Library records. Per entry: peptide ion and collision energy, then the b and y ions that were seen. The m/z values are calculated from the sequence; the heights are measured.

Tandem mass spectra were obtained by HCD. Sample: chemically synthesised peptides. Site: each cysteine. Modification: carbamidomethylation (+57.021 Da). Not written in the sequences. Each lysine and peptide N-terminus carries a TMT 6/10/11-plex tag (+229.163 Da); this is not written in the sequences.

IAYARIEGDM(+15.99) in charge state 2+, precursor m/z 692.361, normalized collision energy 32
166.053=80[y1] 281.080=20[y2] 338.102=20[y3] 343.254=130[b1] 402.750=80[b5^2] 414.291=80[b2] 459.292=10[b6^2] 467.144=10[y4] 523.813=240[b7^2] 552.324=30[b8^2]
577.355=80[b3] 609.838=999[b9^2] 648.392=70[b4] 807.367=10[y7] 970.430=30[y8] 1041.467=90[y9] 1218.668=20[b9]

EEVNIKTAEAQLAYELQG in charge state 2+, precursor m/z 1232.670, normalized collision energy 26
204.098=40[y2] 317.182=50[y3] 359.213=30[b1] 446.225=20[y4] 488.255=40[b2] 587.324=50[b3] 609.288=40[y5] 680.325=30[y6] 701.367=30[b4] 736.922=30[b9^2]
772.440=40[b10^2] 793.409=30[y7] 814.451=60[b5] 836.470=150[b11^2] 893.012=330[b12^2] 921.468=40[y8] 928.530=589[b13^2] 992.505=30[y9] 1010.062=529[b14^2] 1074.583=999[b15^2]
1131.125=969[b16^2] 1171.709=50[b6] 1195.154=949[b17^2] 1272.756=20[b7] 1343.793=40[b8] 1472.836=60[b9] 1650.890=20[y13] 1671.932=40[b11]

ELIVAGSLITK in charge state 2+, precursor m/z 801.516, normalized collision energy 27
359.213=470[b1] 376.276=759[y1] 472.297=639[b2] 477.323=430[y2] 585.381=999[b3] 590.407=340[y3] 684.449=729[b4] 703.492=120[y4] 755.486=699[b5] 790.524=340[y5]
812.508=210[b6] 847.545=929[y6] 899.540=200[b7] 918.582=919[y7] 1012.624=220[b8] 1017.651=739[y8] 1125.708=200[b9] 1130.735=260[y9] 1226.756=190[b10] 1243.819=270[y10]

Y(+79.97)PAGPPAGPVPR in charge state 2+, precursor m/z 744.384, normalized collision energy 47
175.119=360[y1] 272.172=559[y2] 347.206=20[y7^2] 371.240=20[y3] 395.732=30[y8^2] 468.293=160[y4] 473.200=999[b1] 508.288=90[y11^2] 525.314=290[y5] 570.253=130[b2]
596.352=90[y6] 641.290=210[b3] 693.404=190[y7] 698.311=889[b4] 790.457=260[y8] 795.364=60[b5] 847.478=200[y9] 918.516=110[y10] 963.454=60[b7] 1015.568=490[y11]
1020.475=130[b8]

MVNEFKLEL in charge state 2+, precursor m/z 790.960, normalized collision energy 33
361.211=440[b1] 460.279=260[b2] 574.322=130[b3] 604.349=569[b6^2] 660.891=519[b7^2] 703.365=250[b4] 725.412=999[b8^2] 731.486=140[y4] 850.433=160[b5] 878.555=230[y5]
1007.597=90[y6] 1121.640=260[y7] 1220.709=260[y8]

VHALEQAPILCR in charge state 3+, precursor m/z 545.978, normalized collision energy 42
175.119=280[y1] 233.652=949[b2^2] 269.171=639[b3^2] 325.713=210[b4^2] 329.239=440[b1] 329.689=90[y5^2] 335.150=90[y2] 390.234=300[b5^2] 448.234=310[y3] 454.264=140[b6^2]
466.298=969[b2] 489.782=20[b7^2] 537.335=899[b3] 561.318=220[y4] 650.419=220[b4] 658.370=999[y5] 729.408=240[y6] 731.408=20[b11^2] 779.461=220[b5] 857.466=120[y7]
907.520=50[b6] 986.509=60[y8]

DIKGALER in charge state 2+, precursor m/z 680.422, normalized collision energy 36
175.119=639[y1] 304.162=40[y2] 345.197=180[b1] 417.246=30[y3] 436.784=10[b4^2] 451.785=30[y6^2] 458.281=60[b2] 472.302=90[b5^2] 488.283=30[y4] 508.327=999[y7^2]
528.845=100[b6^2] 545.304=100[y5] 593.366=250[b7^2] 815.539=70[b3] 872.561=30[b4] 902.562=90[y6] 943.598=90[b5] 1015.646=220[y7] 1056.682=80[b6] 1185.724=430[b7]

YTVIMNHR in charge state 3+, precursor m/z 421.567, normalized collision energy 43
156.593=20[y2^2] 175.119=480[y1] 279.134=10[y4^2] 312.178=130[y2] 393.234=829[b1] 426.221=220[y3] 494.281=999[b2] 557.261=300[y4] 593.350=220[b3] 670.345=80[y5]
706.434=20[b4]

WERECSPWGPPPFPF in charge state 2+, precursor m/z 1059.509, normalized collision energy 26
263.139=360[y2] 416.250=60[b1] 507.260=30[y4] 545.292=40[b2] 604.313=330[y5] 701.366=410[y6] 709.330=120[b9^2] 757.856=270[b10^2] 758.387=300[y7] 806.382=210[b11^2]
830.436=40[b4] 854.909=100[b12^2] 928.443=999[b13^2] 976.969=30[b14^2] 990.466=30[b5] 1041.519=50[y9] 1077.499=100[b6] 1360.631=100[b8] 1417.652=140[b9] 1514.705=50[b10]

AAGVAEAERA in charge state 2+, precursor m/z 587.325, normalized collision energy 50
246.156=410[y2] 301.207=490[b1] 372.244=300[b2] 375.199=350[y3] 429.266=939[b3] 446.236=290[y4] 528.334=999[b4] 575.278=90[y5] 599.371=659[b5] 646.315=40[y6]
728.414=390[b6] 745.384=20[y7] 799.451=70[b7] 802.405=110[y8] 873.442=120[y9]

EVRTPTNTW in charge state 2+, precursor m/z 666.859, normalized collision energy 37
205.097=783[y1] 306.145=823[y2] 358.219=235[b4^2] 359.213=999[b1] 406.745=20[b5^2] 420.188=59[y3] 457.269=313[b6^2] 458.281=529[b2] 514.290=940[b7^2] 564.814=764[b8^2]
614.382=255[b3] 618.288=372[y5] 715.430=98[b4] 719.336=118[y6] 875.437=137[y7] 913.530=118[b6] 974.505=862[y8] 1027.573=255[b7] 1128.621=78[b8]